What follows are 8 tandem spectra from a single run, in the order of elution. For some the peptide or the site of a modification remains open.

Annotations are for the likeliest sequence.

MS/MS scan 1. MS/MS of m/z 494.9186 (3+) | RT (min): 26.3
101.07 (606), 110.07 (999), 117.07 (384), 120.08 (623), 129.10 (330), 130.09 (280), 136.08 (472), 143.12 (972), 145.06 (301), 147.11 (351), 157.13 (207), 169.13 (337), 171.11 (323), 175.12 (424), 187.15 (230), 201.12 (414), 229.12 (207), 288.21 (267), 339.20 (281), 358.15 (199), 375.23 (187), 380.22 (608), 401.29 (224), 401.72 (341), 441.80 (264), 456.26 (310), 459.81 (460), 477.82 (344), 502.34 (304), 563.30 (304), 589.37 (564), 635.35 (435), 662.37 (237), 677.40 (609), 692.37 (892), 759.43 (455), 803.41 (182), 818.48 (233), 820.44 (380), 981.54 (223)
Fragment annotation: [(101.07, "imm(Q)"), (110.07, "imm(H)"), (117.07, "a2"), (136.08, "imm(Y)"), (145.06, "b2"), (175.12, "y1"), (288.21, "y2"), (358.15, "internal GYH"), (401.29, "y3"), (502.34, "y4"), (589.37, "y5"), (818.48, "y7"), (981.54, "y8")]
Shortlist:
* SGGYHYTQSTLLR (0.99)
Calculated monoisotopic mass: 1481.7263 Da; Explained intensity: 33%; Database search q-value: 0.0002; From protein: DNA-directed RNA polymerase, mitochondrial (RPO41, P13433); Taxon: Saccharomyces cerevisiae; Observed mass: 1481.734 Da; Residues whose order the peaks leave open: S1-G2, G3-H5, T7-Q8
Another precursor seems to contribute: GIQGPYISR (2+), giving b2 171.11, y3 375.23, y5 635.35, y6 692.37, y7 820.44

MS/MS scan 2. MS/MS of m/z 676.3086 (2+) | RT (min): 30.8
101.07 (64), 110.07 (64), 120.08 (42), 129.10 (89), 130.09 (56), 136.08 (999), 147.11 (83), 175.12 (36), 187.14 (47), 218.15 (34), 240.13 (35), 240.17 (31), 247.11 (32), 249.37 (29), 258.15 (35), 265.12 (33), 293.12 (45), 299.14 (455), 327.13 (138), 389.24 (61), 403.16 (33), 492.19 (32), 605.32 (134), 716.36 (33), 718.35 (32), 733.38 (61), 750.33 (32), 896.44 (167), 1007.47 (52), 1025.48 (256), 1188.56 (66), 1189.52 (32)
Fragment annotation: [(101.07, "imm(Q)"), (129.10, "y1-H2O"), (130.09, "y1-NH3"), (136.08, "imm(Y)"), (147.11, "y1"), (258.15, "y2-H2O"), (265.12, "internal YE-CO"), (293.12, "internal YE"), (299.14, "a2"), (327.13, "b2"), (389.24, "y3"), (605.32, "y5"), (716.36, "y6-NH3"), (733.38, "y6"), (896.44, "y7"), (1007.47, "y8-H2O"), (1025.48, "y8"), (1188.56, "y9")]
Shortlist:
* YYEYQSELEK (0.99)
Calculated monoisotopic mass: 1350.5980 Da; Explained intensity: 85%; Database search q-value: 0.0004; From protein: Large ribosomal subunit protein mL46 (MRPL17, P36528); Taxon: Saccharomyces cerevisiae; Observed mass: 1350.603 Da; Residues whose order the peaks leave open: S6-E7, L8-E9

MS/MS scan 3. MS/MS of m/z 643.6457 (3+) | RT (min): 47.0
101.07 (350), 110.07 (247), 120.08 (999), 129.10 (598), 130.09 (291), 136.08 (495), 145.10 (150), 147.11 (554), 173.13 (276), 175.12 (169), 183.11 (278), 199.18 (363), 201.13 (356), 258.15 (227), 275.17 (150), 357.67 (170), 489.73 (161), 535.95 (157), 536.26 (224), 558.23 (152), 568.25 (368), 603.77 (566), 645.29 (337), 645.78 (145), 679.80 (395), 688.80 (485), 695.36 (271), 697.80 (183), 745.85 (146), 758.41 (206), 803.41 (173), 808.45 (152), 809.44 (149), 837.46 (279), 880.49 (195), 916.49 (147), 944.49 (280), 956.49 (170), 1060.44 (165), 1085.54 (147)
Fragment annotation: [(101.07, "imm(Q)"), (110.07, "imm(H)"), (120.08, "imm(F)"), (129.10, "y1-H2O"), (130.09, "y1-NH3"), (136.08, "imm(Y)"), (147.11, "y1"), (173.13, "internal SL-CO"), (183.11, "internal SL-H2O"), (201.13, "internal SL"), (258.15, "y2-NH3"), (275.17, "y2"), (357.67, "b6++"), (535.95, "y13+++"), (558.23, "b5"), (568.25, "b9++"), (603.77, "b10++"), (645.29, "b11-H2O++"), (645.78, "b11-NH3++"), (688.80, "b12-H2O++"), (697.80, "b12++"), (803.41, "y13++")]
Shortlist:
* (-17.03)-QPDPHRYEEATSLFQK (0.99)
Calculated monoisotopic mass: 1927.9064 Da; Explained intensity: 67%; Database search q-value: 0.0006; From protein: Peroxisomal acyl-coenzyme A thioester hydrolase 1 (TES1, P41903); Taxon: Saccharomyces cerevisiae; Observed mass: 1927.915 Da; Residues whose order the peaks leave open: Q1-D3, P4-H5, Y7-E9, T11-S12, L13-F14

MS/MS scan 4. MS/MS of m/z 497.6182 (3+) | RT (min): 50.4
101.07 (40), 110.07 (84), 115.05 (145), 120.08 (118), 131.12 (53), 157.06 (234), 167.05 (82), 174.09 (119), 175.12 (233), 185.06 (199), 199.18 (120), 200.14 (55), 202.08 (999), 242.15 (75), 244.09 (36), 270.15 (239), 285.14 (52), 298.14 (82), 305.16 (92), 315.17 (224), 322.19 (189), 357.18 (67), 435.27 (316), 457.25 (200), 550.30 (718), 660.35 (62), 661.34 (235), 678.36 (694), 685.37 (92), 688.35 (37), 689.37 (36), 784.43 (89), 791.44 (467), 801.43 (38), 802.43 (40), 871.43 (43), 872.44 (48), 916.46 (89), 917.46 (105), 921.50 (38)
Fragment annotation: [(110.07, "imm(H)"), (175.12, "y1"), (199.18, "a2"), (457.25, "y4"), (685.37, "y6"), (784.43, "y7"), (921.50, "y8")]
Shortlist:
* LLEITHVIDPNAR (0.90)
Calculated monoisotopic mass: 1489.8253 Da; Explained intensity: 12%; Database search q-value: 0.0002; From protein: Translation factor GUF1, mitochondrial (GUF1, P46943); Taxon: Saccharomyces cerevisiae; Observed mass: 1489.833 Da; Residues whose order the peaks leave open: L1-T5, I8-D9, P10-A12

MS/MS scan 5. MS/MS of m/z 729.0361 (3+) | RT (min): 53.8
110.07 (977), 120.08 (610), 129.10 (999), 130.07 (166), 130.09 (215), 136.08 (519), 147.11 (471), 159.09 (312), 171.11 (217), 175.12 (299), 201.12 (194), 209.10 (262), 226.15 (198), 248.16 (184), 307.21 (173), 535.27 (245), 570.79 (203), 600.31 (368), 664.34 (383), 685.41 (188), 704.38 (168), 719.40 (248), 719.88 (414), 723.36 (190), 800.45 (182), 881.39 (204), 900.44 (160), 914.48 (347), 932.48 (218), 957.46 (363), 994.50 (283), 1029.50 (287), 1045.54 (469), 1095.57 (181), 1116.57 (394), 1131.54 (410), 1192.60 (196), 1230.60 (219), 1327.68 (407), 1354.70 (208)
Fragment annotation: [(110.07, "imm(H)"), (120.08, "imm(F)"), (175.12, "y1"), (535.27, "b10++"), (570.79, "b11++"), (685.41, "y5"), (723.36, "p-NH3+++"), (800.45, "y6"), (932.48, "b9"), (1045.54, "y8"), (1116.57, "y9")]
Shortlist:
* KDSNSSIVTHAMNDIFLHR (0.90)
Calculated monoisotopic mass: 2184.0746 Da; Explained intensity: 31%; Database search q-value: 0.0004; From protein: NADH kinase POS5, mitochondrial (POS5, Q06892); Taxon: Saccharomyces cerevisiae; Observed mass: 2184.086 Da; Residues whose order the peaks leave open: K1-T9, M12-N13, I15-H18

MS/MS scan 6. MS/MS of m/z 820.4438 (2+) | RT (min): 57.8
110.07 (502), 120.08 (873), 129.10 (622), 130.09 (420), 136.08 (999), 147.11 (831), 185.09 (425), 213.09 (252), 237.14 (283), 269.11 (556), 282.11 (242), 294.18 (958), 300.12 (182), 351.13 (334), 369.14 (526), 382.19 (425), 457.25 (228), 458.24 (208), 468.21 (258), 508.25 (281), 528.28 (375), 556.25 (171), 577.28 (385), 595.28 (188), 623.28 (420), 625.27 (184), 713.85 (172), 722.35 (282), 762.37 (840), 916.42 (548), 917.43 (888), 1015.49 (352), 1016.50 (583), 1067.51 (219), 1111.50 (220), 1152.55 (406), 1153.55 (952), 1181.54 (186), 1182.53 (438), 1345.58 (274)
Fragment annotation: [(110.07, "imm(H)"), (129.10, "y1-H2O"), (130.09, "y1-NH3"), (147.11, "y1"), (269.11, "b2"), (382.19, "b3")]
Shortlist:
* MHLIDLGIATEAEVK (0.60)
* anything else (0.40)
Observed mass: 1638.873 Da

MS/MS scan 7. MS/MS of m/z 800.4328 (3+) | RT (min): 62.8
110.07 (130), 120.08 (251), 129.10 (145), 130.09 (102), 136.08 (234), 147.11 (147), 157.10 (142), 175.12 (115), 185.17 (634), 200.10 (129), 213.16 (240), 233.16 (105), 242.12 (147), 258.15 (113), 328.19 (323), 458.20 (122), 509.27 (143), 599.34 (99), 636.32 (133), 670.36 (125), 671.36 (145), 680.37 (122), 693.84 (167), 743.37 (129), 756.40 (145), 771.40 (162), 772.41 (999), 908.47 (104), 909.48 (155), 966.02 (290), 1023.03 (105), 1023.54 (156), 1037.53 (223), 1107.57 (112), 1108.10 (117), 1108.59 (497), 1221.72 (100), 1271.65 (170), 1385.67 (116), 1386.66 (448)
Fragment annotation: [(120.08, "imm(F)"), (129.10, "y1-H2O"), (130.09, "y1-NH3"), (147.11, "y1"), (157.10, "a2"), (242.12, "b3"), (509.27, "y4"), (966.02, "y17++"), (1023.03, "y18++"), (1108.10, "y20++")]
Shortlist:
* SPGLNPALTLPRPNEFVSTNFK (0.90)
Calculated monoisotopic mass: 2398.2645 Da; Explained intensity: 20%; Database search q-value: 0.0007; From protein: A-factor-processing enzyme (STE23, Q06010); Taxon: Saccharomyces cerevisiae; Observed mass: 2398.277 Da; Residues whose order the peaks leave open: S1-P2, P6-S18, T19-F21

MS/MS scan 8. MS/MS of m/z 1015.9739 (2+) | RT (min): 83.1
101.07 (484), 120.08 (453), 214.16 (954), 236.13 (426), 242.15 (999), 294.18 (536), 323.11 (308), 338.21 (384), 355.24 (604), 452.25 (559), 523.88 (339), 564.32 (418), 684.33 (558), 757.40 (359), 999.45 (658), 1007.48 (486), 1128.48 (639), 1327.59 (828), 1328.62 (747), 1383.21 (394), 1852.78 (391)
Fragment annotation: [(101.07, "a1"), (120.08, "imm(F)"), (214.16, "a2"), (242.15, "b2"), (294.18, "y2"), (338.21, "b3-NH3"), (355.24, "b3"), (452.25, "b4-H2O"), (684.33, "y5"), (757.40, "b7-H2O"), (999.45, "y8"), (1007.48, "p-NH3++"), (1128.48, "y9"), (1327.59, "y11")]
Shortlist:
* QLLDSFAQEAEDFNEFK (0.90)
Calculated monoisotopic mass: 2029.9269 Da; Explained intensity: 74%; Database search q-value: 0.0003; From protein: Mitochondrial 15S rRNA processing factor CCM1 (CCM1, P48237); Taxon: Saccharomyces cerevisiae; Observed mass: 2029.933 Da; Residues whose order the peaks leave open: Q1-L2, D4-F6, A7-Q8, A10-D12, F13-E15, F16-K17

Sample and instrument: Sampled organism(s): Saccharomyces cerevisiae. The sample: material: mitochondria; genotype: wild type; method: Orbitrap Exploris 480, DDA positive mode. Cleavage enzyme: trypsin. The spectra were recorded with HCD fragmentation.